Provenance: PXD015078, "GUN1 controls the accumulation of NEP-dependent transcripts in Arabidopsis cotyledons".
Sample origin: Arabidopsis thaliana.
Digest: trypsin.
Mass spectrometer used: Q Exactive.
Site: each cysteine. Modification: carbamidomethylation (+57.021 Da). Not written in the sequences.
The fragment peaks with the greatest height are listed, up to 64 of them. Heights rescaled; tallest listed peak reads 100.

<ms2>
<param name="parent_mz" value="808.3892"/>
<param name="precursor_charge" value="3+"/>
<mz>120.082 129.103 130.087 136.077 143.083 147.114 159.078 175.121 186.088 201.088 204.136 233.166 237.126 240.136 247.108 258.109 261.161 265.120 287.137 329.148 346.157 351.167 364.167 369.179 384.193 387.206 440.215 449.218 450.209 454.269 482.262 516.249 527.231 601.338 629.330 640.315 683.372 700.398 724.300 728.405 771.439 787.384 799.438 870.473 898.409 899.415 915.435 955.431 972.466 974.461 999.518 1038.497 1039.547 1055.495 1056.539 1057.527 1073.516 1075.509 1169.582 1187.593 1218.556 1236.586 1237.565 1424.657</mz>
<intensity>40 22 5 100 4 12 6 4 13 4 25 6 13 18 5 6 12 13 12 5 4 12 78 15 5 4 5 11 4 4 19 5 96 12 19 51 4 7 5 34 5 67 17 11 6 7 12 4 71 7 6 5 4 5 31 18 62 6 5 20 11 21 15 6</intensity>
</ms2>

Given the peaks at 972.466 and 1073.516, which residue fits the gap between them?
Gap 101.050: threonine (T), residue mass 101.048.

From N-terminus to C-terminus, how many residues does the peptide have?
Residue count: 21.

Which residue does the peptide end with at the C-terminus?
Lysine (K)

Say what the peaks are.
y1	147.114
y2	204.136
y3	364.167
y4	527.231
y5	640.315
y6	787.384
y7	915.435
y8	972.466
y9	1073.516
y10	1236.586
y12	1424.657
b2	240.136
b3	369.179
b4	482.262
b5	629.330
b6	728.405
b7	799.438
b8	870.473
b9	999.518
b10	1056.539
b11	1187.593
y1-18	129.103
y1-17	130.087
y3-18	346.157
y7-17	898.409
y8-17	955.431
y9-18	1055.495
y10-18	1218.556
b3-18	351.167
b11-18	1169.582
a4	454.269
a5	601.338
a7	771.439
internal AA	143.083
internal TG	159.078
internal GQ	186.088
internal AE	201.088
internal LF-28	233.166
internal YT-28	237.126
internal YT-18	247.108
internal AEG	258.109
internal LF	261.161
internal YT	265.120
internal TGQ	287.137
internal AAEG	329.148
imm F	120.082
imm Y	136.077
y7-17 iso1	899.415

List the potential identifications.
[Gln->pyro-Glu]-QKELFVAAEGMYTGQFLYCGK - very strong

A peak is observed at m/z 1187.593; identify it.
Ion b11 is the peak at m/z 1187.593: the first 11 residues (QKELFVAAEGM), charge 1+.

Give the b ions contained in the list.
b2, b3, b4, b5, b6, b7, b8, b9, b10 and b11.

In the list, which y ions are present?
y1, y2, y3, y4, y5, y6, y7, y8, y9, y10 and y12.

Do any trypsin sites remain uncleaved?
1 left uncut: after K2.